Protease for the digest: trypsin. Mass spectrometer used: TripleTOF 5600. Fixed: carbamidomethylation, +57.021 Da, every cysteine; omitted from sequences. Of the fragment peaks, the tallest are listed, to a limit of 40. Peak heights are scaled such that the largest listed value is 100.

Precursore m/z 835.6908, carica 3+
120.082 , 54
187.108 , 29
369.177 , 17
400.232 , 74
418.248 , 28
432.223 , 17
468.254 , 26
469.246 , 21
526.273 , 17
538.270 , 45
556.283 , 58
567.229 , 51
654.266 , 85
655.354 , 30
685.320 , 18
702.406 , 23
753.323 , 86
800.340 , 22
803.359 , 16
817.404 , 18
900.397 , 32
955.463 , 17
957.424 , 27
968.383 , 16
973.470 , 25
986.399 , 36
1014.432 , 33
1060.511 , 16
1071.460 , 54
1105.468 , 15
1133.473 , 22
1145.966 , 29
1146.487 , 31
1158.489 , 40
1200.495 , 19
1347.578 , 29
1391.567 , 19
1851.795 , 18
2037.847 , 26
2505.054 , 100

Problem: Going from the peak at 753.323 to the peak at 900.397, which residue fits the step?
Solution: They sit 147.074 apart, and that matches phenylalanine (F) (residue mass 147.068).

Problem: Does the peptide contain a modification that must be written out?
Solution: Yes, this peptide carries phosphorylation on S22.

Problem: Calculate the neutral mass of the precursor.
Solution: 2504.051 Da, from (m/z − 1.00728) × 3.

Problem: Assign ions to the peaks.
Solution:
| m/z | ion |
|---|---|
| 400.232 | y3 |
| 567.229 | y4 |
| 654.266 | y5 |
| 753.323 | y6 |
| 900.397 | y7 |
| 957.424 | y8 |
| 1071.460 | y10 |
| 1158.489 | y11 |
| 2037.847 | y20 |
| 1145.966 | y23^2 |
| 369.177 | b4 |
| 468.254 | b5 |
| 1014.432 | b11 |
| 1200.495 | b13 |
| 1347.578 | b14 |
| 1851.795 | b20 |
| 469.246 | y4-H3PO4 |
| 556.283 | y5-H3PO4 |
| 655.354 | y6-H3PO4 |
| 973.470 | y10-H3PO4 |
| 1060.511 | y11-H3PO4 |
| 187.108 | a2 |
| 2505.054 | precursor |
| 120.082 | immonium F |

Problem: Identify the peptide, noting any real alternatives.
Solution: DVPGVGSGTEDEGFSGGGFVSS(ph)PQR [firm]

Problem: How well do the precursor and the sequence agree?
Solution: Expected m/z 835.6904; deviation +0.5 ppm.

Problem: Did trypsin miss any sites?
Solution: Count: 0.

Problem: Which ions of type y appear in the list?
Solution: y3, y4, y5, y6, y7, y8, y10, y11, y20 and y23.